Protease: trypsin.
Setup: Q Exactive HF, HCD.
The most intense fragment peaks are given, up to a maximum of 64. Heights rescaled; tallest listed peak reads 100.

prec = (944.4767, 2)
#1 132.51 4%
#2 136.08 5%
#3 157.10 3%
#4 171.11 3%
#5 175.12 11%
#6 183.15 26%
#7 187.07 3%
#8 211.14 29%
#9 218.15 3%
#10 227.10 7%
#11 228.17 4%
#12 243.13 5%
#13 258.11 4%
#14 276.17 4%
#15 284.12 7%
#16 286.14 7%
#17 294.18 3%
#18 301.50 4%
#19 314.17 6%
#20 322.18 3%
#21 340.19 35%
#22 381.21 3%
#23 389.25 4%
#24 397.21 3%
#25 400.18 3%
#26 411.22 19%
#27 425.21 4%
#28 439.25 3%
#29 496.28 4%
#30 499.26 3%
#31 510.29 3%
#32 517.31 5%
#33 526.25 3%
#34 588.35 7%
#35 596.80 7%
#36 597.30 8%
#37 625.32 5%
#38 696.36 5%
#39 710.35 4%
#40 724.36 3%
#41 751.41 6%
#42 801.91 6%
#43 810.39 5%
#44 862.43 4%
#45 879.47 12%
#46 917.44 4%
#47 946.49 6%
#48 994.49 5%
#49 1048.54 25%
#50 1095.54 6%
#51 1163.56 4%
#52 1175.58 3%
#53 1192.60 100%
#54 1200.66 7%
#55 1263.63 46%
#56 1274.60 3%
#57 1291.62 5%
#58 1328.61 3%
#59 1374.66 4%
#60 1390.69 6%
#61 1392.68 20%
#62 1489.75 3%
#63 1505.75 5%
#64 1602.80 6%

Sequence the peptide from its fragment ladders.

For precursor m/z 944.4767 and charge 2+: neutral mass 1886.939 Da.

We read the y series from the C-terminus, starting from water plus a proton (19.018):
y1 175.12: +156.10 = R
y2 276.17: +101.05 = T
y3 389.25: +113.08 = L/I
y? 517.31: +128.06 = tentatively Q, or A + G, order unknown
y? 588.35: +71.04 = A
y? 751.41: +163.06 = Y
y? 879.47: +128.06 = Q
y? 994.49: +115.02 = D
y? 1095.54: +101.05 = T
y? 1192.60: +97.06 = P
y? 1263.63: +71.03 = A
y? 1392.68: +129.05 = E
y? 1505.75: +113.07 = L/I
y? 1602.80: +97.05 = P
Last y ion to whole peptide (MH+): 285.15 = tentatively E + R, or V + W, order unknown

Reading from the N-terminal end, the b series starts at a proton (1.007):
b? 157.10: +156.09 = tentatively R, or G + V, order unknown
b? 286.14: +129.04 = E
b? 496.28: +210.14 = tentatively L/I + P, order unknown
b? 625.32: +129.04 = E
b? 696.36: +71.04 = A

What the steps support is [156.09 Da]EPLEAPTDQYA[128.06 Da]LTR; they leave the rest open. Read L as L or I.

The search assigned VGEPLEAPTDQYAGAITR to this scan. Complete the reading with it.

156.09: VG, 156.090 by calculation
128.06: GA, 128.059 by calculation
The whole peptide comes to 1886.937 Da, against 1886.939 measured.

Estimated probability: 99%
Peak identities:
175.12: y1
276.17: y2
389.25: y3
517.31: y5
588.35: y6
751.41: y7
879.47: y8
994.49: y9
1095.54: y10
1192.60: y11
596.80: y11(2+)
1263.63: y12
1392.68: y13
1505.75: y14
1602.80: y15
801.91: y15(2+)
157.10: b2
286.14: b3
496.28: b5
625.32: b6
696.36: b7
1175.58: y11-NH3
1374.66: y13-H2O
183.15: int(PL-CO)
187.07: int(GE)
211.14: int(PL)
227.10: int(EP)
243.13: int(LE)
284.12: int(GEP)
314.17: int(LEA)
322.18: int(EPL-H2O)
340.19: int(EPL)
397.21: int(GEPL)
411.22: int(PLEA)
136.08: imm Y